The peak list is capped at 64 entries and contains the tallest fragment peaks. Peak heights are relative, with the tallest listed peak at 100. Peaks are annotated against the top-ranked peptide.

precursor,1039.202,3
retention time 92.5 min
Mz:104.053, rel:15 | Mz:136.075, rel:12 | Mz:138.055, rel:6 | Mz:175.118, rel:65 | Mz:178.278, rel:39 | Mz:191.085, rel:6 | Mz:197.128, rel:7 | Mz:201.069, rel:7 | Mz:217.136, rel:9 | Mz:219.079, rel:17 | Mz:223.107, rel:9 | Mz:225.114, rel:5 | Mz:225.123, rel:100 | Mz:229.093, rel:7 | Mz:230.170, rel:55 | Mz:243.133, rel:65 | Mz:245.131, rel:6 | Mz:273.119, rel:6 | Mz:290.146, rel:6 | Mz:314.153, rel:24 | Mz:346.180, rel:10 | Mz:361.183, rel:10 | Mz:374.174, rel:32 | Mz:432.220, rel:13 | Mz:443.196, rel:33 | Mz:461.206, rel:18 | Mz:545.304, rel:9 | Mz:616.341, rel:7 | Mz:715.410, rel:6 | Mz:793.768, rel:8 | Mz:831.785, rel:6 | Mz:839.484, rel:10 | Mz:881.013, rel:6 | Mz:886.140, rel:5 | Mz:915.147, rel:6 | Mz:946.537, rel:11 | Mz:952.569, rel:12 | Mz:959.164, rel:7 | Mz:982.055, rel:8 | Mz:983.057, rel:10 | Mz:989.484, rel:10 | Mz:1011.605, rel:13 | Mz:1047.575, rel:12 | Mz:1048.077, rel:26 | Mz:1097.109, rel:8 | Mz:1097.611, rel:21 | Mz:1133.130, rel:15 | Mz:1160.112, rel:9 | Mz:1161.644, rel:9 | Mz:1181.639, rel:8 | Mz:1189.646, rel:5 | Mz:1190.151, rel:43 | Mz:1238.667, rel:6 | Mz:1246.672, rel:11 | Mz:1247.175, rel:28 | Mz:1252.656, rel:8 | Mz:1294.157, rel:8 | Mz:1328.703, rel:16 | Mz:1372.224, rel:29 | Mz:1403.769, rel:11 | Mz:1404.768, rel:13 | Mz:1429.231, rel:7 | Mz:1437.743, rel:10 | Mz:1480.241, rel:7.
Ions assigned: {"immonium M": 104.053, "immonium Y": 136.075, "y1": 175.118, "MS-CO internal": 191.085, "MS-H2O internal": 201.069, "IM-CO internal": 217.136, "MS internal": 219.079, "b2-H2O": 225.123, "NGG internal": 229.093, "whole tag": 230.170, "b2": 243.133, "IM internal": 245.131, "y2-NH3": 273.119, "y2": 290.146, "a3": 346.180, "y3": 361.183, "b3": 374.174, "y4": 432.220, "b4-H2O": 443.196, "b4": 461.206, "y5": 545.304, "y6": 616.341, "y7": 715.410, "y12²⁺": 881.013, "y13²⁺": 946.537, "y14²⁺": 982.055, "y9": 989.484, "y15²⁺": 1047.575, "y15²⁺ iso1": 1048.077, "y16²⁺": 1097.109, "y19²⁺": 1189.646, "y20²⁺": 1246.672, "y20²⁺ iso1": 1247.175, "y11": 1403.769, "y11 iso1": 1404.768}
Interpretation: [Acetyl]-SIMSYNGGAVMAMK[TMT6plex]GK[TMT6plex]NC[Carbamidomethyl]VAIAADR (confidence 99%)
Modified residues: acetylation on the N-terminus, a TMT 6/10/11-plex tag on K14, a TMT 6/10/11-plex tag on K16 and carbamidomethylation on C18; Backbone bonds with an ion: 19 of 24; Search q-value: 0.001; Protein match: Proteasome subunit beta (PSMB3, A0A8C0M3N7); Protein positions: 2-26; Neutral mass: 3114.584 Da; Order not fixed by the main ion series: S1-I2, G7-A9, G15-K16, N17-C18

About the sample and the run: Species listed for the study: Canis lupus familiaris and Angiostrongylus vasorum. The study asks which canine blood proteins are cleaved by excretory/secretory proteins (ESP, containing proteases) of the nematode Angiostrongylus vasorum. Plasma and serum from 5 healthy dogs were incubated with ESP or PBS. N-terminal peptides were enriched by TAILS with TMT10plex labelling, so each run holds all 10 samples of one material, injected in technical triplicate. Conditions of this sample: material: serum; health: healthy; tmt channels: Angiostrongylus vasorum ESP-treated and PBS control, 5 dogs each; extract: post-polymer N-terminal peptides (TAILS). Digestion: trypsin. The peptide ions were fragmented by HCD; the mass spectrometer was Orbitrap Fusion Lumos.